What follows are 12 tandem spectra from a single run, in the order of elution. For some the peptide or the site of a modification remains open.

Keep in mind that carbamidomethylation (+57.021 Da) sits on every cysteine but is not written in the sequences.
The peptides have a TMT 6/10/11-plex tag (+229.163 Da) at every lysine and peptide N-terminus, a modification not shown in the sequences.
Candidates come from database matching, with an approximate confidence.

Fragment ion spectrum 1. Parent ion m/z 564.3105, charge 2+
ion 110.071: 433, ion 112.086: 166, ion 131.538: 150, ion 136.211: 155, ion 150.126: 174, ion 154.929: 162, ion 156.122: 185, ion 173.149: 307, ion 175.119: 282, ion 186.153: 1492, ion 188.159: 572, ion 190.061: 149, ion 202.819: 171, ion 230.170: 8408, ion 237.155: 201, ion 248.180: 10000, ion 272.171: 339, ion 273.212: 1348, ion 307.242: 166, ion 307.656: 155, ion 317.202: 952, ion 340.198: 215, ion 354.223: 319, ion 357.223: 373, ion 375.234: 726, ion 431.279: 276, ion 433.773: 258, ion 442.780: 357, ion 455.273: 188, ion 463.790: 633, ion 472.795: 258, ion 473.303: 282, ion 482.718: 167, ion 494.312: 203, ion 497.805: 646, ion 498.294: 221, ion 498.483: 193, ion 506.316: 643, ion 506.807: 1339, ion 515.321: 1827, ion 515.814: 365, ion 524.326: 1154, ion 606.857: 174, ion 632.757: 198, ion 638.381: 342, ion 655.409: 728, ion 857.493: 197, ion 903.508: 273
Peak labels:
175.119 y1
375.234 y3
317.202 b1
473.303 b2
357.223 y3-H2O
655.409 b4-H3PO4
515.321 parent-H3PO4^2+
112.086 R-NH3 immonium
230.170 tag ion
Candidates:
- SRS[Phospho]ISLR: 25%
- something unlisted: 75%
Neutral mass: 1126.606 Da

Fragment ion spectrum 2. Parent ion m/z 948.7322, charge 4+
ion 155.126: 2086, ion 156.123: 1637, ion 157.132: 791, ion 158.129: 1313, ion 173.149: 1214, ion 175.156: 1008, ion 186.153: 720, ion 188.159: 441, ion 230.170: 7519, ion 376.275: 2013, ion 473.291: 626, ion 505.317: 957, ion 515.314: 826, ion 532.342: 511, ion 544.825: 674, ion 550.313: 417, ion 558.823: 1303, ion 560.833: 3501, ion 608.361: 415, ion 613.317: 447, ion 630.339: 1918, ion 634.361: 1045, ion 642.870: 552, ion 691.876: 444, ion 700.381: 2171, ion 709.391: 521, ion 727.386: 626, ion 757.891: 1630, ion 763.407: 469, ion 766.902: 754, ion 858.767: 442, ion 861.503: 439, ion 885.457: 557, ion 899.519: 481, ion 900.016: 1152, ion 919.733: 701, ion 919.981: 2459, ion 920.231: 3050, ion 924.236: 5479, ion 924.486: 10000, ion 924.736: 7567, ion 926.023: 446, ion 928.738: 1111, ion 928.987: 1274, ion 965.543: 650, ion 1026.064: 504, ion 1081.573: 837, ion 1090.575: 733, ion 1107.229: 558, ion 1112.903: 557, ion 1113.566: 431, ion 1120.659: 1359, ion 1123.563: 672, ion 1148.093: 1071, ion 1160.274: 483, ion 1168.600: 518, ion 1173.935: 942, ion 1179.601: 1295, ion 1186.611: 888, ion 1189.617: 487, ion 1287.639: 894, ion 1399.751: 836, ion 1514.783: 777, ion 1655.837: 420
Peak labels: none made
Candidates: not identified
Neutral mass: 3790.900 Da

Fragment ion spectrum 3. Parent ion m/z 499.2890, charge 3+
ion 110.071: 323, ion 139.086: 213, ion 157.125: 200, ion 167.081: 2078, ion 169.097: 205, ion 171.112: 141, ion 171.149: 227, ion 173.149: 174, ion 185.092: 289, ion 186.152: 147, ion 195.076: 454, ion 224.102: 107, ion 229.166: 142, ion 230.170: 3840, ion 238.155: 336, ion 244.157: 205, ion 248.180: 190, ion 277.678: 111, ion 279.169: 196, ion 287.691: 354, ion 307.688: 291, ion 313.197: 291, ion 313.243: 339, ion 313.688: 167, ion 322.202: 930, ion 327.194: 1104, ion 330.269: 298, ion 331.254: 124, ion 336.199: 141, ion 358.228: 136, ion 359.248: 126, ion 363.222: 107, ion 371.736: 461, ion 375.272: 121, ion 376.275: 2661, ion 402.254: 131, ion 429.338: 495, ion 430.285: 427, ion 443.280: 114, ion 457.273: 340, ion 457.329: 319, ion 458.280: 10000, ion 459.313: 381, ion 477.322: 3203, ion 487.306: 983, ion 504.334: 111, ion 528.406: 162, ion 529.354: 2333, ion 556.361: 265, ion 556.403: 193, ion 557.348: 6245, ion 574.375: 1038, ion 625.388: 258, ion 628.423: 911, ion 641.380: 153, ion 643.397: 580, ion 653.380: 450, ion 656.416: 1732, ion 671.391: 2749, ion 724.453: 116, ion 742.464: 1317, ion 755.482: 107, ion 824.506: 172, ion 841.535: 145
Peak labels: none made
Candidates: unassigned
Neutral mass: 1494.845 Da

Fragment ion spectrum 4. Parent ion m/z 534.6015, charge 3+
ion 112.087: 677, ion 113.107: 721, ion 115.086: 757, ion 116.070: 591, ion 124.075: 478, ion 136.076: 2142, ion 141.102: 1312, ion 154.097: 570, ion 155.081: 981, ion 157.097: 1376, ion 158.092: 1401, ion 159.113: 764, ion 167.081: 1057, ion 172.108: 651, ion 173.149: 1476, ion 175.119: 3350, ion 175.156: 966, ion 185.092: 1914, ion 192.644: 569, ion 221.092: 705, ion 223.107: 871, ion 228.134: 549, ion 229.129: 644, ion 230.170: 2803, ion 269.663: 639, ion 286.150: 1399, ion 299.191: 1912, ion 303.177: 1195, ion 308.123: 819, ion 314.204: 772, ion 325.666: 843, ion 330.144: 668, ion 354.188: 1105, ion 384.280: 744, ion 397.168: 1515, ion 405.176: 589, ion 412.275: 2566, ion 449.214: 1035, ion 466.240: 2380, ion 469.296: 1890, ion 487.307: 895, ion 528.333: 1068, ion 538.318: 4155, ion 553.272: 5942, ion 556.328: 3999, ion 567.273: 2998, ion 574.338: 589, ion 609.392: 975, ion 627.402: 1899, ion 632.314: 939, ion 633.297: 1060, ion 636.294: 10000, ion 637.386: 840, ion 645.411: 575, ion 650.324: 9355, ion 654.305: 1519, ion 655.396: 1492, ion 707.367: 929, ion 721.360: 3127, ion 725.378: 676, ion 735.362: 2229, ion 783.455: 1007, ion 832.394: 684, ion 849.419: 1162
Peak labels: none made
Candidates: not identified
Neutral mass: 1600.783 Da

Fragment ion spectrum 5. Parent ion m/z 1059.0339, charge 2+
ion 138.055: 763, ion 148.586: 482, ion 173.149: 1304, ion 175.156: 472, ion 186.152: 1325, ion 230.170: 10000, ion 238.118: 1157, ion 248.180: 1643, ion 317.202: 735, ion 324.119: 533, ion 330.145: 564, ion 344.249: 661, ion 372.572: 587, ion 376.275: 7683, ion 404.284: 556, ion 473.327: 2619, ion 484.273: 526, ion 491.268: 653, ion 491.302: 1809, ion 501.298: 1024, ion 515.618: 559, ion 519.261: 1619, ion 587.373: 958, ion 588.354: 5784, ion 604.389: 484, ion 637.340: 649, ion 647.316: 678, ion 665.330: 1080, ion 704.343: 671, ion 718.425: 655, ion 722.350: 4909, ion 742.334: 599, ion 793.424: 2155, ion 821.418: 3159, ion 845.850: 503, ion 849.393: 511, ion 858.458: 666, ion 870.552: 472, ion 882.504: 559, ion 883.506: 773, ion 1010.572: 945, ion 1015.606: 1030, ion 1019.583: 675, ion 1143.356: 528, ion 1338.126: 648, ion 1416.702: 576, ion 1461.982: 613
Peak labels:
376.275 y1
491.302 y2
604.389 y3
718.425 y4
1015.606 y7
230.170 tag ion
Candidates:
- RNQS[Phospho]FCPTVNLDK: 80%
- something unlisted: 20%
Neutral mass: 2116.053 Da

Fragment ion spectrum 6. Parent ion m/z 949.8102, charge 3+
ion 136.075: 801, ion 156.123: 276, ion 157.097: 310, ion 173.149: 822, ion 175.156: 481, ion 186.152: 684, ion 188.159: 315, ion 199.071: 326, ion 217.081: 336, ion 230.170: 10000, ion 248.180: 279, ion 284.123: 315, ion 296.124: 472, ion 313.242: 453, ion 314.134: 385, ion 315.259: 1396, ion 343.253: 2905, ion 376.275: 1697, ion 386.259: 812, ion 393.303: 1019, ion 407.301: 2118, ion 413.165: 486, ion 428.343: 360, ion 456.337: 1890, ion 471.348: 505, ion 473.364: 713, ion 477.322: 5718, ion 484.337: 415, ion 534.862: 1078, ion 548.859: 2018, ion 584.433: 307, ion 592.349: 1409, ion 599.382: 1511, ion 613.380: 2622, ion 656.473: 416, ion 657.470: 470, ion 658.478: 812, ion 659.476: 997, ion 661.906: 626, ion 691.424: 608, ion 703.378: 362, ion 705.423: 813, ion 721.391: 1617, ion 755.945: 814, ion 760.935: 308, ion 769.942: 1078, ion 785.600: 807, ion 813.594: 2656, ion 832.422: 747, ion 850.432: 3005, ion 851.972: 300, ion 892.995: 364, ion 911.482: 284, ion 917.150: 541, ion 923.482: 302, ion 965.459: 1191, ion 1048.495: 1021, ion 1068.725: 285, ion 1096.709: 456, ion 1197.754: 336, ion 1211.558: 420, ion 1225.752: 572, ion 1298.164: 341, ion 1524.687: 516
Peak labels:
376.275 y1
477.322 y2
592.349 y3
721.391 y4
850.432 y5
965.459 y6
343.253 b1
456.337 b2
813.594 b3
407.301 b3^2+
484.337 b5^2+
1096.709 b6
548.859 b6^2+
1225.752 b7
613.380 b7^2+
661.906 b8^2+
705.423 b9^2+
769.942 b10^2+
703.378 y4-H2O
832.422 y5-H2O
1048.495 y7-H3PO4
1211.558 y8-H3PO4
1524.687 y11-H3PO4
760.935 b10-H2O^2+
892.995 b12-H3PO4^2+
315.259 a1
428.343 a2
785.600 a3
1197.754 a7
917.150 parent-H3PO4^3+
199.071 int. SE-H2O
217.081 int. SE
284.123 int. PGE
296.124 int. EPS-H2O
314.134 int. EPS
413.165 int. PGEE
471.348 int. LK
136.075 Y immonium
230.170 tag ion
Candidates:
- LLKPGEEPSEYT[Phospho]DEEDTK: 99%
Molecular formula: C113[13C]12H199N23[15N]3O46P | Error: +0.2 ppm | Share of listed intensity explained: 78% | From protein: Membrane-associated progesterone receptor component 2 (PGRMC2, O15173) | Protein positions: 200-217 | Neutral mass: 2846.409 Da

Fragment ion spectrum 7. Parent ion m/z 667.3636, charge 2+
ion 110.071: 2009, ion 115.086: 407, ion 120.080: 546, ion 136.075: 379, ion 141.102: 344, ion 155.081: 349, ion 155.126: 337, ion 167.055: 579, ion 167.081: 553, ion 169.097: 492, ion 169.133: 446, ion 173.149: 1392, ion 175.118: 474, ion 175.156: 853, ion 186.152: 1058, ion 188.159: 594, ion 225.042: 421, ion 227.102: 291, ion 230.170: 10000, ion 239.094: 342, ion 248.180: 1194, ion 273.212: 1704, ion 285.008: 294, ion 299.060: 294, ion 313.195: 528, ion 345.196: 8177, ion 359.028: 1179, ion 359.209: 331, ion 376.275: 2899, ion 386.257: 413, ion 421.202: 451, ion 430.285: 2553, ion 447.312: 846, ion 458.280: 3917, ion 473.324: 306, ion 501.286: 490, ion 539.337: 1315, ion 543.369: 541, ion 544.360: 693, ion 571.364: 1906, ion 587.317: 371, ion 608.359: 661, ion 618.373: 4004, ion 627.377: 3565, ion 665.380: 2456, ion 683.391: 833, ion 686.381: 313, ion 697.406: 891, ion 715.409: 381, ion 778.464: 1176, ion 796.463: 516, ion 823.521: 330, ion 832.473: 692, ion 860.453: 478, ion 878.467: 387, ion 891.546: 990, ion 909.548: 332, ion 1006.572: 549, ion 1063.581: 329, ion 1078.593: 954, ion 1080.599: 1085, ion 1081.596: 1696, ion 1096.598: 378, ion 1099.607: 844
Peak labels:
376.275 y1
539.337 y2
345.196 b1
458.280 b2
571.364 b3
608.359 y3-H3PO4
665.380 y4-H3PO4
778.464 y5-H3PO4
891.546 y6-H3PO4
697.406 b5-H3PO4
430.285 a2
543.369 a3
618.373 parent-H3PO4^2+
136.075 Y immonium
230.170 tag ion
Candidates:
- DIIGS[Phospho]YK: 65%
- something unlisted: 35%
Neutral mass: 1332.713 Da

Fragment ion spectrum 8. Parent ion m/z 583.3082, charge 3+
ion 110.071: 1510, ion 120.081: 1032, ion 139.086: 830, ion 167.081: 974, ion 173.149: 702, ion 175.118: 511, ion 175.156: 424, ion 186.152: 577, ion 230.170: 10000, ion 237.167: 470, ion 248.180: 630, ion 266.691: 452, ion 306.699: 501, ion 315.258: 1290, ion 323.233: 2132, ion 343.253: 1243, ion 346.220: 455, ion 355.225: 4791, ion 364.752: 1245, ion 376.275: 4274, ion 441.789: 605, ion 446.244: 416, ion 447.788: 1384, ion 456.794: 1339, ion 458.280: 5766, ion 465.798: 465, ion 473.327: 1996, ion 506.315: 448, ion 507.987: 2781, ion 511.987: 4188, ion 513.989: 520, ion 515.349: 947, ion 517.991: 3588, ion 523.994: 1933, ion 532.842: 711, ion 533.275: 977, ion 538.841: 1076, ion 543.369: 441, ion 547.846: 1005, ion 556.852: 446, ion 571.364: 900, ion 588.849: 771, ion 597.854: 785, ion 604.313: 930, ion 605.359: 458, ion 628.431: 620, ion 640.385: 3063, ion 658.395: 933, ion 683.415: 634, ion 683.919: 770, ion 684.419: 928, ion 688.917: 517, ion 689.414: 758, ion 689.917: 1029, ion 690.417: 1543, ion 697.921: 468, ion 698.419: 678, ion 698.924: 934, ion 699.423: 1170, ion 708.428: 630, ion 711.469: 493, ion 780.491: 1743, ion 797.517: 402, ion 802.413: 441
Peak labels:
376.275 y1
266.691 y2^2+
323.233 y3^2+
343.253 b1
458.280 b2
571.364 b3
515.349 y2-NH3
628.431 y3-NH3
364.752 y4-H3PO4^2+
456.794 y6-H3PO4^2+
640.385 b4-H3PO4
315.258 a1
543.369 a3
230.170 tag ion
Candidates:
- IDIS[Phospho]PST[Phospho]LRK: 70%
- IDIS[Phospho]PS[Phospho]TLRK: 10%
- IDISPS[Phospho]T[Phospho]LRK: 5%
- something unlisted: 15%
The fragments leave the site open.
From protein: Bcl-2-associated transcription factor 1 (BCLAF1, Q9NYF8) | Protein positions: 655-664 | Neutral mass: 1746.903 Da

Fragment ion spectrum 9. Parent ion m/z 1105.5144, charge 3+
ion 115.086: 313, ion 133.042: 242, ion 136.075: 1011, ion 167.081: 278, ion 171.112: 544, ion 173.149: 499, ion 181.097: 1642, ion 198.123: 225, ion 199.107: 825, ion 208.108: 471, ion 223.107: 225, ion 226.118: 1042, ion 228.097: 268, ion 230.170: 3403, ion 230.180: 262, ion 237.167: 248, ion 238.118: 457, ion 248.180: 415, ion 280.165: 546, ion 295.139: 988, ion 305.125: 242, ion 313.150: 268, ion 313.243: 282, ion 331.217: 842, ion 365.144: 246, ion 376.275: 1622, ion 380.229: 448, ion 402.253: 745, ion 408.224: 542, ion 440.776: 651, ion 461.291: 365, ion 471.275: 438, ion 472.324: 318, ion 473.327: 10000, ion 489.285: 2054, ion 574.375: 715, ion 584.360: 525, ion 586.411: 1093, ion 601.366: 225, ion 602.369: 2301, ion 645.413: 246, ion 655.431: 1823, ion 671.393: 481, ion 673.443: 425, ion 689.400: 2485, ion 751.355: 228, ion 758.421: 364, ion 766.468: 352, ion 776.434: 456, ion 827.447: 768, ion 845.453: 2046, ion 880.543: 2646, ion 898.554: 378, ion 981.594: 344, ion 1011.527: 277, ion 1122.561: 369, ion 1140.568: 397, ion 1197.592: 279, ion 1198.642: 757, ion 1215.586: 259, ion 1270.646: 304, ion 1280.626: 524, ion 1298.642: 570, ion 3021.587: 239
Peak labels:
376.275 y1
473.327 y2
237.167 y2^2+
586.411 y3
673.443 y4
898.554 y6
331.217 b1
402.253 b2
489.285 b3
602.369 b4
689.400 b5
776.434 b6
655.431 y4-H2O
880.543 y6-H2O
440.776 y6-H2O^2+
981.594 y7-H3PO4
1198.642 y9-H3PO4
471.275 b3-H2O
584.360 b4-H2O
671.393 b5-H2O
758.421 b6-H2O
845.453 b7-H3PO4
461.291 a3
574.375 a4
171.112 int. TP-CO
181.097 int. TP-H2O
198.123 int. PQ-CO
199.107 int. TP
226.118 int. PQ
295.139 int. PQS-H2O
313.150 int. PQS
365.144 int. GSYG
133.042 C(cam) immonium
136.075 Y immonium
230.170 tag ion
Candidates:
- TASISSS[Phospho]PSEGTPTVGSYGCT[Phospho]PQSLPK: 65%
- TASISSS[Phospho]PSEGTPTVGSYGCTPQS[Phospho]LPK: 20%
- something unlisted: 15%
The fragments leave the site open.
From protein: La-related protein 1 (LARP1, Q6PKG0) | Protein positions: 845-871 | Neutral mass: 3313.521 Da

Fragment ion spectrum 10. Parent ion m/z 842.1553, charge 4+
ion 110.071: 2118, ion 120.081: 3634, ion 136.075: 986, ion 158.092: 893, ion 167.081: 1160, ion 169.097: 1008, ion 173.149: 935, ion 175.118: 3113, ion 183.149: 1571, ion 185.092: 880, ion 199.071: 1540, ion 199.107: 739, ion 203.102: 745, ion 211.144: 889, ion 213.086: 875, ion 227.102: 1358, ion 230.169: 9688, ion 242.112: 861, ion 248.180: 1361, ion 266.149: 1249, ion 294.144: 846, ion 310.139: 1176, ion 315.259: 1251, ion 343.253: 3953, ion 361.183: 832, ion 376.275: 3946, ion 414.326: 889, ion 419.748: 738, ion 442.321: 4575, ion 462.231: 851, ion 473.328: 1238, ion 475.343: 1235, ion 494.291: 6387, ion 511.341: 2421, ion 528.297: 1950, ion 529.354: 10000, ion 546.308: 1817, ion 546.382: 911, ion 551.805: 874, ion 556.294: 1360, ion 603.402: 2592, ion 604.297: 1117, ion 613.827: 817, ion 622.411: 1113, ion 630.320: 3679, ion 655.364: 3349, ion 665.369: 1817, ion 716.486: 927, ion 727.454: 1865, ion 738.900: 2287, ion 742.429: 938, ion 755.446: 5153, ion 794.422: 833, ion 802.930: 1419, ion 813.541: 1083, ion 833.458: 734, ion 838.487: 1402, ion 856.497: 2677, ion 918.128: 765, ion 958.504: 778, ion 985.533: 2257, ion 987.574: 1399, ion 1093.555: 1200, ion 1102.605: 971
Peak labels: none made
Candidates: no confident match
Neutral mass: 3364.592 Da

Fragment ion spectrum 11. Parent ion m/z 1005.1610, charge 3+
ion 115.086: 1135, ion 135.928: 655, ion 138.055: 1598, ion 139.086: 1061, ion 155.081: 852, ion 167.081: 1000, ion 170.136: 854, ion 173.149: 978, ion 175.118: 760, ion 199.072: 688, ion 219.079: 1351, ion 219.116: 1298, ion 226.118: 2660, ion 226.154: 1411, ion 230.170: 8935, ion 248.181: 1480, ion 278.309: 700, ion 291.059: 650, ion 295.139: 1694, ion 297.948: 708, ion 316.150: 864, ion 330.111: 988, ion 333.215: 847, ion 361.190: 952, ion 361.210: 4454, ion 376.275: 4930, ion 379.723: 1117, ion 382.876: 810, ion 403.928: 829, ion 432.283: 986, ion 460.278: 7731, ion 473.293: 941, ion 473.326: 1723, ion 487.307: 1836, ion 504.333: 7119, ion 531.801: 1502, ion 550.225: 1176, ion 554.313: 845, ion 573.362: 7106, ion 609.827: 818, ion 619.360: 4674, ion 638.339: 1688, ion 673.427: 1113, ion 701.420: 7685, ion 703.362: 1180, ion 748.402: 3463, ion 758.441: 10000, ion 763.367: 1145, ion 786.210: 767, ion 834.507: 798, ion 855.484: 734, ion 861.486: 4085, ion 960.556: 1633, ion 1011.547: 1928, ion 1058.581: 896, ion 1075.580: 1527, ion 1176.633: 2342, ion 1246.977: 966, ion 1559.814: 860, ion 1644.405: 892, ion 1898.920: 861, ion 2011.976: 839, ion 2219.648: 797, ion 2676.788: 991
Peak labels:
376.275 y1
504.333 y2
619.360 y3
748.402 y4
861.486 y5
960.556 y6
1075.580 y7
1176.633 y8
361.210 b1
460.278 b2
573.362 b3
701.420 b4
758.441 b5
487.307 y2-NH3
703.362 y10-NH3^2+
1011.547 b8-H3PO4
333.215 a1
432.283 a2
673.427 a4
155.081 int. GP
219.079 int. AM[Oxidation]
226.118 int. PQ
316.150 int. VTD
230.170 tag ion
Candidates:
- MVIQGPSS[Phospho]PQGEAM[Oxidation]VTDVLEDQK: 75%
- MVIQGPS[Phospho]SPQGEAM[Oxidation]VTDVLEDQK: 25%
The fragments leave the site open.
From protein: TP53-binding protein 1 (TP53BP1, Q12888) | Protein positions: 1107-1129 | Neutral mass: 3012.461 Da

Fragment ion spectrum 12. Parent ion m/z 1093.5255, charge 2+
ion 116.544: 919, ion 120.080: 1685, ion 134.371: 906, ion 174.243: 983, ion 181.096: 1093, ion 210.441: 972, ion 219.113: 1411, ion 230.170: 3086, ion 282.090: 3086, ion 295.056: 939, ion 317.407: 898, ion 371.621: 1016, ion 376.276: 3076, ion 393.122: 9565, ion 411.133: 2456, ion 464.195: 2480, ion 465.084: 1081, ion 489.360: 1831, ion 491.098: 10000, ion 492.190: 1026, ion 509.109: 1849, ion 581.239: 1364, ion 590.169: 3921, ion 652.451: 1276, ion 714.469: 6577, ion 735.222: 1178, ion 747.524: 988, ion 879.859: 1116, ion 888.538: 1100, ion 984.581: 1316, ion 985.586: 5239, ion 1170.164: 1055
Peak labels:
376.276 y1
888.538 y6
985.586 y7
230.170 tag ion
Candidates:
- VES[Phospho]NSS[Phospho]AHPWGLVGK: 15%
- VES[Phospho]NS[Phospho]SAHPWGLVGK: 15%
- VESNS[Phospho]S[Phospho]AHPWGLVGK: 10%
- something unlisted: 60%
The fragments leave the site open.
Neutral mass: 2185.036 Da

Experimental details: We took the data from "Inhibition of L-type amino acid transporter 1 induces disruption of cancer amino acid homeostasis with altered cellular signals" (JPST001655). Taxonomy: Homo sapiens. Recorded for this sample: material: biliary tract cancer cells; strain: KKU-100; time: 15 min; extract: Fe(III)-IMAC phosphopeptide enrichment. The protease here was trypsin. Instrument used: Q Exactive.